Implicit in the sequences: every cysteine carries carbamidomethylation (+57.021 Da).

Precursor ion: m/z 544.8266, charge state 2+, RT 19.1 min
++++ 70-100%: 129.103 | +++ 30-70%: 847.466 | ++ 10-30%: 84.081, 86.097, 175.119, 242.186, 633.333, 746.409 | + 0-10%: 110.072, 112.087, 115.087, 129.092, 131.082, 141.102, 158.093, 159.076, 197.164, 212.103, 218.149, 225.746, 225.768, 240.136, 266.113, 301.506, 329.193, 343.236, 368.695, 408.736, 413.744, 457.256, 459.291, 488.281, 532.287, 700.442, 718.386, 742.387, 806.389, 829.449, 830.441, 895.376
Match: IKTLTQQTR
Reliability: 0.99
Lower-ranked matches: none
PTMs: none
Formula: C46H85N15O15
Precursor error: +3.4 ppm
Cleavages seen: 6 of 8
Residues the ladder does not order: Q6-T8
Peak annotations: 847.466: y7, 84.081: immonium K-17, 175.119: y1, 86.097: immonium L/I, 746.409: y6, 633.333: y5, 242.186: b2, 488.281: y8^2, 829.449: y7-18, 532.287: y4, 343.236: b3, 830.441: y7-17, 158.093: y1-17, 112.087: immonium R-17

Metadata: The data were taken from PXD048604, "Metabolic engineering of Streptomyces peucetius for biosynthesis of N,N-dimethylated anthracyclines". Source species: Streptomyces peucetius subsp. caesius. Digestion enzyme: trypsin. The spectra come from Q Exactive HF, and fragmentation was by HCD.